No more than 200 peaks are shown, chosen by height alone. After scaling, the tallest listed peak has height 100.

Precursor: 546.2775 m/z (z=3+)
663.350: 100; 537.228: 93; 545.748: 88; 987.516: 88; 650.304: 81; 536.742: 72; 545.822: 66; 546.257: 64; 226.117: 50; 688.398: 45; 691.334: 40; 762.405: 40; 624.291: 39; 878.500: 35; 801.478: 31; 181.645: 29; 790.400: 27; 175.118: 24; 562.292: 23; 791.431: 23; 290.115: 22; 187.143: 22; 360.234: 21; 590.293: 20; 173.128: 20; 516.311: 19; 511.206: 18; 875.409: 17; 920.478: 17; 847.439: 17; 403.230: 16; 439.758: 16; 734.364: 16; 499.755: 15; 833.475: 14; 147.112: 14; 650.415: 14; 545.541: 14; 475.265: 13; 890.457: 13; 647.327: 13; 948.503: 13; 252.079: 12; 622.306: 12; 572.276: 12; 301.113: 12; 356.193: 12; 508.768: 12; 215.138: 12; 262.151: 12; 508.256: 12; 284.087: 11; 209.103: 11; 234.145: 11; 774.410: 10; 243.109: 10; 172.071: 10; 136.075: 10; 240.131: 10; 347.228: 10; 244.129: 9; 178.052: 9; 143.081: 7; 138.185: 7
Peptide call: (+26)-MHNQIPQVTSDGKR 0.70
Precursor neutral mass: 1635.811 Da
Interpreted peaks: 175.118 -> y1, 360.234 -> y3, 475.265 -> y4, 562.292 -> y5, 663.350 -> y6, 762.405 -> y7, 890.457 -> y8, 987.516 -> y9, 537.228 -> b4, 650.304 -> b5, 875.409 -> b7, 622.306 -> a5, 356.193 -> NQI internal

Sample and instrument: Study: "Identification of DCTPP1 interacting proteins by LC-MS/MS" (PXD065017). Sample species: Homo sapiens. The sample: strain: HTR-8/SVneo; material: cell lysate; treatment: anti-HA immunoprecipitation; extract: anti-HA immunoprecipitate, in-gel tryptic digest. Enzyme: trypsin. MS instrument: Orbitrap Eclipse. Fragment peaks have been charge-reduced to 1+ wherever their charge could be determined.